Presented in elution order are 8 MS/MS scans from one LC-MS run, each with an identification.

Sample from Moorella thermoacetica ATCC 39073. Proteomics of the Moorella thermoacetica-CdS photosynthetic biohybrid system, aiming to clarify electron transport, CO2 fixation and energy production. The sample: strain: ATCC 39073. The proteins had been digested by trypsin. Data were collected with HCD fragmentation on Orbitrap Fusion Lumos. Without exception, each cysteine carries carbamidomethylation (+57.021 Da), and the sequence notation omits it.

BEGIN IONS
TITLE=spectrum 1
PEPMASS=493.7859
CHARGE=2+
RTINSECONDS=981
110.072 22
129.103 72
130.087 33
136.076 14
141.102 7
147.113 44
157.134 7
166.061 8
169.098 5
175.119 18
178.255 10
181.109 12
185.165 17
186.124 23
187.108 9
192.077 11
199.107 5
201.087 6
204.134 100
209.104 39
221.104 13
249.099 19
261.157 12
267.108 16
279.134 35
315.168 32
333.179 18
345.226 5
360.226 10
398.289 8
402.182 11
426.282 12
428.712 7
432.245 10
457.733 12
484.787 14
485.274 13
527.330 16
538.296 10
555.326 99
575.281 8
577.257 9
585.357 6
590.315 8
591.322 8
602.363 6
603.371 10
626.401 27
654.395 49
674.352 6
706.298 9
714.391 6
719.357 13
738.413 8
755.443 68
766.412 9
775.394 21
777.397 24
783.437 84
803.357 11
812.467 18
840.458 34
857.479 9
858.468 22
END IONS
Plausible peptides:
  RVGIEVEGK, probability 0.99
Theoretical neutral mass: 985.5556 Da | Precursor error: +1.6 ppm | Source protein: Carbon monoxide dehydrogenase/acetyl-CoA synthase subunit beta (P27989) | Taxon: Moorella thermoacetica | Order taken from the database: R1-I4
Matched peaks: 147.113: y1; 204.134: y2; 333.179: y3; 432.245: y4; 426.282: b4; 555.326: b5; 654.395: b6; 783.437: b7; 840.458: b8; 129.103: y1-H2O; 130.087: y1-NH3; 186.124: y2-H2O; 187.108: y2-NH3; 315.168: y3-H2O; 538.296: b5-NH3; 766.412: b7-NH3; 398.289: a4; 527.330: a5; 626.401: a6; 755.443: a7; 812.467: a8; 485.274: parent-NH3++

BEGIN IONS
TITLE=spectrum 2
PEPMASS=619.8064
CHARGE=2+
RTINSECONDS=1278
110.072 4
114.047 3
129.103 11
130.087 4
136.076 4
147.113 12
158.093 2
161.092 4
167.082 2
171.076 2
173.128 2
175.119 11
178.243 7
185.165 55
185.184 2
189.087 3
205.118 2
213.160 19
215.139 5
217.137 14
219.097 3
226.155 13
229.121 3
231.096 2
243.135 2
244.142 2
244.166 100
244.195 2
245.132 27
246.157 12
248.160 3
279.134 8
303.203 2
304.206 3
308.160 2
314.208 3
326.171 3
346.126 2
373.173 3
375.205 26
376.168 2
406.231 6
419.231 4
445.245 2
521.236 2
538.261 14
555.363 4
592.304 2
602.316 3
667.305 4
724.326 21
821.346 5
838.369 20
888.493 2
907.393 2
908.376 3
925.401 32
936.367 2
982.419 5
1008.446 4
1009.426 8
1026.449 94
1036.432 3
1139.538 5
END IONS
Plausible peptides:
  VITSNGEYEAR, probability 0.99
Theoretical neutral mass: 1237.5939 Da | Precursor error: +3.5 ppm | Order taken from the database: Y8-E9
Matched peaks: 175.119: y1; 246.157: y2; 538.261: y4; 667.305: y5; 724.326: y6; 838.369: y7; 925.401: y8; 1026.449: y9; 1139.538: y10; 213.160: b2; 314.208: b3; 158.093: y1-NH3; 521.236: y4-NH3; 821.346: y7-NH3; 907.393: y8-H2O; 908.376: y8-NH3; 1008.446: y9-H2O; 1009.426: y9-NH3; 185.165: a2; 161.092: internal TS-CO; 171.076: internal TS-H2O; 189.087: internal TS; 215.139: internal IT; 136.076: Y immonium

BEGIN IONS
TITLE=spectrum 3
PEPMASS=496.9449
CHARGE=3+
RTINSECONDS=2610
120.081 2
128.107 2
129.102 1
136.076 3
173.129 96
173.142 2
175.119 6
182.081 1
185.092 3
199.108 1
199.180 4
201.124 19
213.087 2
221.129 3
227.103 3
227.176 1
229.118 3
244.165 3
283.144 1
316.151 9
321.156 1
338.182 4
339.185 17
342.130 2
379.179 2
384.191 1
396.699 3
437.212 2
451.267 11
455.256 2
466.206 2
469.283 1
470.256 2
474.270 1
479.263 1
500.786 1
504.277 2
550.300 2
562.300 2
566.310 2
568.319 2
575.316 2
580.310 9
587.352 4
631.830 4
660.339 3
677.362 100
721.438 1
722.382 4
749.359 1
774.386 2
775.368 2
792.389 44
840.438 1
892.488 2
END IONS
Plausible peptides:
  LLMMAAHHILNPK, probability 0.90
Theoretical neutral mass: 1487.8105 Da | Precursor error: +1.6 ppm | Order taken from the database: A5-H7, H8-L10, P12-K13
Matched peaks: 244.165: y2; 721.438: y6; 500.786: y9++; 631.830: y11++; 227.176: b2; 566.310: b10++; 129.102: y1-H2O; 199.180: a2
Looks chimeric with: SIDPELYR (2+, m/z 496.76): 175.119: y1; 201.124: b2; 316.151: b3; 338.182: y2; 451.267: y3; 580.310: y4; 677.362: y5; 792.389: y6

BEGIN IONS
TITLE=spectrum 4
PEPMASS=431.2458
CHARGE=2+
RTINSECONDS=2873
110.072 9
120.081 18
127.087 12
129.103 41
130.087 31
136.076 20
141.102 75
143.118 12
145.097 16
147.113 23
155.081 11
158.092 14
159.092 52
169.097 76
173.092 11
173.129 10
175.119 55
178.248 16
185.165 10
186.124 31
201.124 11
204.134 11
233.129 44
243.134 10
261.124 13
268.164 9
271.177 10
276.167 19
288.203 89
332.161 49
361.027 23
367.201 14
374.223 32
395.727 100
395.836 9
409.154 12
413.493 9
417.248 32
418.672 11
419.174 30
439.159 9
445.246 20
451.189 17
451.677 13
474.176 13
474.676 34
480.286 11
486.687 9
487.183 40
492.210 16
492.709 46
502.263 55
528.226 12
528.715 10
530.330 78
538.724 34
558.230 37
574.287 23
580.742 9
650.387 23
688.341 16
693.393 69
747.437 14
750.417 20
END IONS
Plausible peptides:
  MSLIEIR, probability 0.95
Theoretical neutral mass: 860.4790 Da | Precursor error: -2.2 ppm | Order taken from the database: M1-L3
Matched peaks: 175.119: y1; 288.203: y2; 417.248: y3; 530.330: y4; 332.161: b3; 445.246: b4; 574.287: b5; 158.092: y1-NH3; 271.177: y2-NH3
Looks chimeric with: LPGIIYGK (2+, m/z 430.77): 147.113: y1; 204.134: y2; 268.164: b3; 480.286: y4; 650.387: y6; 747.437: y7

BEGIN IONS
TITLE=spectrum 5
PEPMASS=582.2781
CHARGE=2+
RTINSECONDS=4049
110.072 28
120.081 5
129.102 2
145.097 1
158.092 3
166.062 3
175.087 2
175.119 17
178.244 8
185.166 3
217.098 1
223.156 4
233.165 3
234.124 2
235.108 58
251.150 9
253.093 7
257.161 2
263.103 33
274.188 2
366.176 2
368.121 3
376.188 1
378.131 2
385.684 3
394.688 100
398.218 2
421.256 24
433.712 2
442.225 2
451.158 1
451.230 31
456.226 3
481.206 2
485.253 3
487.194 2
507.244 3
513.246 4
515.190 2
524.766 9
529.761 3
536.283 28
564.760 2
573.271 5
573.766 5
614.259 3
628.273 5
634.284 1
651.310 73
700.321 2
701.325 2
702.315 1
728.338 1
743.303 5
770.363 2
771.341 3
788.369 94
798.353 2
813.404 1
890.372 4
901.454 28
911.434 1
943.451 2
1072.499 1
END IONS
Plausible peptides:
  DFLHDDFVR, probability 0.99
Theoretical neutral mass: 1162.5407 Da | Precursor error: +0.8 ppm | Source protein: CO-methylating acetyl-CoA synthase (Moth_1202, Q2RJ73) | Taxon: Moorella thermoacetica | Order taken from the database: none
Matched peaks: 175.119: y1; 274.188: y2; 421.256: y3; 536.283: y4; 651.310: y5; 788.369: y6; 394.688: y6++; 901.454: y7; 451.230: y7++; 524.766: y8++; 263.103: b2; 376.188: b3; 513.246: b4; 628.273: b5; 743.303: b6; 890.372: b7; 158.092: y1-NH3; 257.161: y2-NH3; 634.284: y5-NH3; 770.363: y6-H2O; 771.341: y6-NH3; 385.684: y6-H2O++; 442.225: y7-H2O++; 235.108: a2; 485.253: a4; 573.271: parent-H2O++; 573.766: parent-NH3++; 223.156: internal LH-CO; 251.150: internal LH; 253.093: internal HD; 366.176: internal LHD; 368.121: internal HDD; 378.131: internal DDF; 398.218: internal FLH; 481.206: internal LHDD; 515.190: internal HDDF; 110.072: H immonium; 120.081: F immonium

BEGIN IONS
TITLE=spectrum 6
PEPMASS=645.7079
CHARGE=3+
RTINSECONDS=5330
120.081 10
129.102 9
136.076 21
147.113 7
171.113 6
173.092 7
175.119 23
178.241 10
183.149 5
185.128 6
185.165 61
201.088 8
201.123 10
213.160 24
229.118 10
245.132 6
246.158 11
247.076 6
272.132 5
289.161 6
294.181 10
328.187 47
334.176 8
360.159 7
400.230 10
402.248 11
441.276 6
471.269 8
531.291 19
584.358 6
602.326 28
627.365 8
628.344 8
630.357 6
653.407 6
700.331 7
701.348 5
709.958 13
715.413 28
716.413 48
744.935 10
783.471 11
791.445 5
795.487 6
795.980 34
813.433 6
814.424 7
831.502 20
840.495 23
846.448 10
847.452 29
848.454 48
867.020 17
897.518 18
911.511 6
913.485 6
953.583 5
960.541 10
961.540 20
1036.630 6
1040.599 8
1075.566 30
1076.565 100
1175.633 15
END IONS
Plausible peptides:
  IGYLPITHSLPLVVADAR, probability 0.90
Theoretical neutral mass: 1934.0989 Da | Precursor error: +1.5 ppm | Order taken from the database: P5-H8, P11-L12, V14-D16
Matched peaks: 175.119: y1; 246.158: y2; 531.291: y5; 630.357: y6; 840.495: y8; 953.583: y9; 1040.599: y10; 744.935: y14++; 911.511: y17++; 171.113: b2; 334.176: b3; 136.076: Y immonium

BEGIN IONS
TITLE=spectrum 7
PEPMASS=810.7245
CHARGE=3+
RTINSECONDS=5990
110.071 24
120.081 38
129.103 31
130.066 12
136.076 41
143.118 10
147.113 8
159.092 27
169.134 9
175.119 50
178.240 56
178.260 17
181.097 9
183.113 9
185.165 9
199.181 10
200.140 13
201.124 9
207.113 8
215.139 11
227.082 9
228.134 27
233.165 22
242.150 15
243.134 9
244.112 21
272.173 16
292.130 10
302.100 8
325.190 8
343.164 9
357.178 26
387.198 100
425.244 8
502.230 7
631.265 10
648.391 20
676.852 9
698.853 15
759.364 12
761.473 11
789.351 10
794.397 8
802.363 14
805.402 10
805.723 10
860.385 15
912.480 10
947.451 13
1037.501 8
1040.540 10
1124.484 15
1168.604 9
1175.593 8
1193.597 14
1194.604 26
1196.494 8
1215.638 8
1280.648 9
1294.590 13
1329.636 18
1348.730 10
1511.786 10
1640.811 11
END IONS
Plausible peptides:
  WGLAGLLHDIDYESTKEDPDR, probability 0.90
Theoretical neutral mass: 2429.1499 Da | Precursor error: +0.7 ppm | Order taken from the database: W1-G2, A4-L7, H8-E13, S14-T15, P19-D20
Matched peaks: 175.119: y1; 387.198: y3; 502.230: y4; 631.265: y5; 759.364: y6; 947.451: y8; 860.385: y14++; 1037.501: y18++; 244.112: b2; 242.150: internal GLA; 110.071: H immonium; 136.076: Y immonium; 159.092: W immonium

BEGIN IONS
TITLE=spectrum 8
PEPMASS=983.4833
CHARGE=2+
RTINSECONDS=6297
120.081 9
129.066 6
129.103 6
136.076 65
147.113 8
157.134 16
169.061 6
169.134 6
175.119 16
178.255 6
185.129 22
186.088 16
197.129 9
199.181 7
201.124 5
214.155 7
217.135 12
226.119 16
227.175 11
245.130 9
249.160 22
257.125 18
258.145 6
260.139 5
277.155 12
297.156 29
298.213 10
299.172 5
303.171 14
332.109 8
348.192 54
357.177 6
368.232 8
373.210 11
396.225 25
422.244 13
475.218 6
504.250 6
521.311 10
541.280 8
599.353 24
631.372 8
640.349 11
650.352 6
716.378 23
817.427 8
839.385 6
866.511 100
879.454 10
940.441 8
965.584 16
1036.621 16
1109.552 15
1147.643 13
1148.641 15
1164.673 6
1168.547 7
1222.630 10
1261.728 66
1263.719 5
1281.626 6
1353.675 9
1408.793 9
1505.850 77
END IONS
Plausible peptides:
  GQAAGDLMITESAAEVFQK, probability 0.90
Theoretical neutral mass: 1964.9513 Da | Precursor error: +0.4 ppm | Source protein: Copper amine oxidase-like protein (Moth_2343, Q2RG10) | Taxon: Moorella thermoacetica | Order taken from the database: G1-Q2, A4-L7, T10-E11, S12-A14, F17-Q18
Matched peaks: 147.113: y1; 422.244: y3; 521.311: y4; 650.352: y5; 879.454: y8; 1109.552: y10; 1222.630: y11; 1353.675: y12; 186.088: b2; 257.125: b3; 129.103: y1-H2O; 258.145: y2-NH3; 169.061: b2-NH3; 120.081: F immonium
Looks chimeric with: AIYLPFPQAVPAVPVIDR (2+, m/z 983.56): 175.119: y1; 185.129: b2; 348.192: b3; 599.353: y5; 866.511: y8; 965.584: y9; 1036.621: y10; 1164.673: y11; 1261.728: y12; 1408.793: y13; 1505.850: y14